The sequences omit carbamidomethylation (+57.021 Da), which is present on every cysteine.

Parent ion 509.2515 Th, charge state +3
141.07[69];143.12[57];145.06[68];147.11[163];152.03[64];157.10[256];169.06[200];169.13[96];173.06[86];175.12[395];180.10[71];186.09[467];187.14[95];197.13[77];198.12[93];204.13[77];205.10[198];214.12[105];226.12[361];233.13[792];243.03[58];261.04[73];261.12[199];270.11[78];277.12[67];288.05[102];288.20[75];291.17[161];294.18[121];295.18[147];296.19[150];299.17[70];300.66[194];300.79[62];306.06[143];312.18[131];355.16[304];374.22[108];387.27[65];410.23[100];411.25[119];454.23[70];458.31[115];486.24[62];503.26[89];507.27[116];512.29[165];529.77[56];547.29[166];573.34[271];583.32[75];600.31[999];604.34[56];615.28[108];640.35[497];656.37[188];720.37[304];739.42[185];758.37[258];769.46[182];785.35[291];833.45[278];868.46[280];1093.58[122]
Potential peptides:
* GDPYPQEVGATVHR | high, 99%
Modified residues: none | Elemental formula: C66H100N20O22 | Theoretical neutral mass: 1524.7321 Da | Precursor mass error: +0.4 ppm | Bond coverage: 10 of 13 | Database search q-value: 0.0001 | Neutral mass: 1524.733 Da
Ions assigned: {"a2": 145.06, "b2": 173.06, "y1": 175.12, "b3": 270.11, "y2": 312.18, "PQE internal": 355.16, "y3": 411.25, "PQEV internal": 454.23, "PYPQ internal": 486.24, "y4": 512.29, "y10 2+": 547.29, "PYPQE internal": 615.28, "y6": 640.35, "y7": 739.42, "y8": 868.46, "y10": 1093.58}
Likely also present: GQIM(+15.99)DAVIR, 2+, precursor 509.77. Ions: b2 186.09, y2 288.20, b3 299.17, y3 387.27, y4 458.31, y5 573.34, y6 720.37, y7 833.45

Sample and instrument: Sample: Rattus norvegicus. Sample details: strain: Sprague-Dawley; material: liver; treatment: disulfiram; dose: 100 mg/kg body weight; medium: standard diet; time: 12 weeks. Digested with trypsin. The spectra come from Q Exactive, and fragmentation was by HCD.